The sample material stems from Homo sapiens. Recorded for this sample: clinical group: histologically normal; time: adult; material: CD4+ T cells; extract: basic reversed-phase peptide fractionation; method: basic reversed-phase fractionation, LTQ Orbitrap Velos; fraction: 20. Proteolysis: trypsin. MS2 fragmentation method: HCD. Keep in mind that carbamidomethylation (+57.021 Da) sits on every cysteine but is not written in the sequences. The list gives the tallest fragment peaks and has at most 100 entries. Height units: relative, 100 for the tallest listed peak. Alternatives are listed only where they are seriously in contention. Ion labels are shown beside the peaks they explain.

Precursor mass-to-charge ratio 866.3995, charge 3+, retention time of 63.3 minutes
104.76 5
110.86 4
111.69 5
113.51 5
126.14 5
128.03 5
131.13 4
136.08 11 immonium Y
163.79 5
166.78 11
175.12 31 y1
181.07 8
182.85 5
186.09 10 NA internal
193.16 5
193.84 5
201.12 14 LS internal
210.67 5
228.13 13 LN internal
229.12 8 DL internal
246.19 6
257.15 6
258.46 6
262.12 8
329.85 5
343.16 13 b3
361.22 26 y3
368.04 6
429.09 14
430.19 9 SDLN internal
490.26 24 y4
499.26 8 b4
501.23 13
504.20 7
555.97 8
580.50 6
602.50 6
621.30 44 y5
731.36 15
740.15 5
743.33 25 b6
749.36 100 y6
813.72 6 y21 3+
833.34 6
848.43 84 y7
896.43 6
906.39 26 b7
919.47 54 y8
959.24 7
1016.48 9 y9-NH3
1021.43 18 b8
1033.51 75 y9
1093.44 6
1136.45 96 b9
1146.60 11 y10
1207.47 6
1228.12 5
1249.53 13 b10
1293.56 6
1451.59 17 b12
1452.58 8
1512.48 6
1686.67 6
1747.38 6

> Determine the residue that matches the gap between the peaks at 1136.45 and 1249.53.
The distance between the peaks is 113.08, which fits the residue mass of leucine or isoleucine (L/I), 113.08.

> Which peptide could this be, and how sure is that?
(+43.01)-DALRDEYDDLSDLNAVQMESVR
Assignment confidence: 0.99